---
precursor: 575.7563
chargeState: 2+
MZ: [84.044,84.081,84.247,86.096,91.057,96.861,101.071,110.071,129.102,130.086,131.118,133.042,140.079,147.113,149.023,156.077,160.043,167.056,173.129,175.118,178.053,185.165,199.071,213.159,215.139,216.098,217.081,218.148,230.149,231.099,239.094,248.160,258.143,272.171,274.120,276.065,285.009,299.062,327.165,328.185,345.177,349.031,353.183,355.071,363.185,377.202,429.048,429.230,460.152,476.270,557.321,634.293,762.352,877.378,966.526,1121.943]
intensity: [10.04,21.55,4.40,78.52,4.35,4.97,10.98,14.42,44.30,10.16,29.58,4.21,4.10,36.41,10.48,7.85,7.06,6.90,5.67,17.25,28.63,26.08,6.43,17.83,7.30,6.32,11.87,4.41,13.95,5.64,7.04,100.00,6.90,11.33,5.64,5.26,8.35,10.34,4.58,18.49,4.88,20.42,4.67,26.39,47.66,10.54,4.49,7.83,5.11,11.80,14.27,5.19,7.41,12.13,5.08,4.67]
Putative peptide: IC(cam)DQEQTEK [0.99]
Formula: C45H75N13O20S
Calculated mass: 1149.4972 Da
Mass error: +0.7 ppm
Intensity explained: 32%
Cleavages seen: 5 of 8
Protein match: A-kinase anchor protein 3 (Akap3, O88987)
Species: Mus musculus
Measured neutral mass: 1149.498 Da
Explained peaks: 84.04 immonium E-H2O, 84.08 immonium K-NH3, 86.10 immonium L/I, 101.07 immonium Q, 129.10 y1-H2O, 130.09 y1-NH3, 133.04 immonium C(cam), 147.11 y1, 258.14 y2-H2O, 274.12 b2, 377.20 y3, 634.29 y5, 762.35 y6, 877.38 y7

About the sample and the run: Organism of origin: Mus musculus. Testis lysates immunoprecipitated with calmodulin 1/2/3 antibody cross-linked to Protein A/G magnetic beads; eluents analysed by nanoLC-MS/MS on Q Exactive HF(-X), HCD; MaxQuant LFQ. Recorded for this sample: strain: C57BL/6J; material: testis; time: 8 weeks of age; extract: calmodulin immunoprecipitation eluate. Enzyme: trypsin. For these measurements the instrument was Q Exactive HF. Fragments with a clear isotope pattern were recalculated as singly charged ions.